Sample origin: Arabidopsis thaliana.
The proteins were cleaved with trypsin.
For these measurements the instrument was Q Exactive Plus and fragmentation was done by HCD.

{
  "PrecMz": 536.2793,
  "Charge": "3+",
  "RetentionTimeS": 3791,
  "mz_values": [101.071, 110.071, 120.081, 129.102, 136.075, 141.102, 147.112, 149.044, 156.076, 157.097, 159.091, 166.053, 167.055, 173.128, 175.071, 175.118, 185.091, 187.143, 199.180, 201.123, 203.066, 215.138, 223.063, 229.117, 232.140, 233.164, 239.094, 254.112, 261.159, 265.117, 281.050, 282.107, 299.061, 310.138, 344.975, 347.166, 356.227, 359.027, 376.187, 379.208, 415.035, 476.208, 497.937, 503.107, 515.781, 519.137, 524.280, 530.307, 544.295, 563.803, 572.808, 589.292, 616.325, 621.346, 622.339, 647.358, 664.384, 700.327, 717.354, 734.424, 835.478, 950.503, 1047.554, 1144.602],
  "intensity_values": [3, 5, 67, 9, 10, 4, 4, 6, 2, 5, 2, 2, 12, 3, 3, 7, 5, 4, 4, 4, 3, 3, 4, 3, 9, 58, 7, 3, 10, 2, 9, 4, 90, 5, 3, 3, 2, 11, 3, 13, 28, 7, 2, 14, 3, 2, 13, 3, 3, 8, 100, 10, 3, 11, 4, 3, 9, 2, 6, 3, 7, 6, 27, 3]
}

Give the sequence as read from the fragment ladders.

From precursor m/z 536.2793 and charge 3+, the neutral mass comes to 1605.816 Da.

y ions: C-terminus first, starting mass water plus a proton (19.018):
y1 175.118: +156.100 = R
y3 379.208: +204.090 = tentatively F + G, order unknown
y? 621.346: +242.138 = tentatively E + L/I, or K + N, order unknown
y? 734.424: +113.078 = L/I
y? 835.478: +101.054 = T
y? 950.503: +115.025 = D
y? 1047.554: +97.051 = P
y? 1144.602: +97.048 = P
The whole peptide (MH+) lies 462.22 above the last y ion, matching an unassigned stretch

b-ion ladder, read starting at the N-terminus, from a single proton (1.007):
b2 261.159: +260.152 = tentatively F + L/I, order unknown
b3 376.187: +115.028 = D

Across the two ladders, b 376.187 to the complement of y 1144.602: 87.04 = S

What the steps support is [gap 260.152]DSPPDTL[gap 242.138][gap 204.090]R; they leave the rest open. Read L as L or I.

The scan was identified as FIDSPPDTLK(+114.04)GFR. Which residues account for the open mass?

- FI: calculated 260.152, observed 260.152
- K(+114.04): calculated 242.138, observed 242.138
- GF: calculated 204.090, observed 204.090
Its calculated mass is 1605.815 Da, and the precursor gives 1605.816.

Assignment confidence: very high
Peak identities: F immonium (120.081) | internal-SP-CO (157.097) | internal-DS-CO (175.071) | y1 (175.118) | internal-SP (185.091) | internal-TL-CO (187.143) | internal-ID-CO (201.123) | internal-DS (203.066) | internal-TL (215.138) | internal-ID (229.117) | a2 (233.164) | b2 (261.159) | internal-PPD (310.138) | internal-LK(+114.04) (356.227) | b3 (376.187) | y3 (379.208) | y8++ (524.280) | y9-H2O++ (563.803) | y9++ (572.808) | y10++ (616.325) | y4 (621.346) | y5 (734.424) | y6 (835.478) | y7 (950.503) | y8 (1047.554) | y9 (1144.602)